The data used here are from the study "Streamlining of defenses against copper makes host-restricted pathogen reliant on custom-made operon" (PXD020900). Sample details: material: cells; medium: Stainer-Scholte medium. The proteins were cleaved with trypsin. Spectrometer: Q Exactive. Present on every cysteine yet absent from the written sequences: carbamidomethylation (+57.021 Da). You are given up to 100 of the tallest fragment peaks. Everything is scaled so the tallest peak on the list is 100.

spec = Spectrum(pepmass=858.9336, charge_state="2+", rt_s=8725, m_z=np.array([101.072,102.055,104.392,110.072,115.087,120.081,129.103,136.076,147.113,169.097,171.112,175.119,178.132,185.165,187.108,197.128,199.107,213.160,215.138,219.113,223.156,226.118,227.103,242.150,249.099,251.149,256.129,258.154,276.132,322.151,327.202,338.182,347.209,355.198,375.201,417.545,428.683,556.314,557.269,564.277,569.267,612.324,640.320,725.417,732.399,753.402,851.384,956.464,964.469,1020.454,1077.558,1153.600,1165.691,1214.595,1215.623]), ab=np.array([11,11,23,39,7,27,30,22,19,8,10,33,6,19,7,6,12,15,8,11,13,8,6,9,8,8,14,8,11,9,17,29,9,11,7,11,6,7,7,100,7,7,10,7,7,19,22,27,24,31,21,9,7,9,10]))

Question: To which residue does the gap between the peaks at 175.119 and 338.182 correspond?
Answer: The observed gap, 163.063, agrees with the residue mass of tyrosine (Y), 163.063.

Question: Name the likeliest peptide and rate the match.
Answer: {"AFGVQHLIATDPEYR": 0.90}

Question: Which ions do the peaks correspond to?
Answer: 175.119: y1, 338.182: y2, 564.277: y4, 851.384: y7, 964.469: y8, 1077.558: y9, 219.113: b2, 276.132: b3, 375.201: b4, 640.320: b6, 753.402: b7, 1153.600: b11, 347.209: a4, 612.324: a6, 199.107: int PE-28, 223.156: int HL-28, 227.103: int PE, 251.149: int HL, 101.072: Imm-Q, 102.055: Imm-E, 110.072: Imm-H, 120.081: Imm-F, 136.076: Imm-Y

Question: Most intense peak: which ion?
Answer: m/z 564.277 = y4; the last 4 residues (PEYR), charge 1+.

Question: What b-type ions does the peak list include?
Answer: b2, b3, b4, b6, b7 and b11.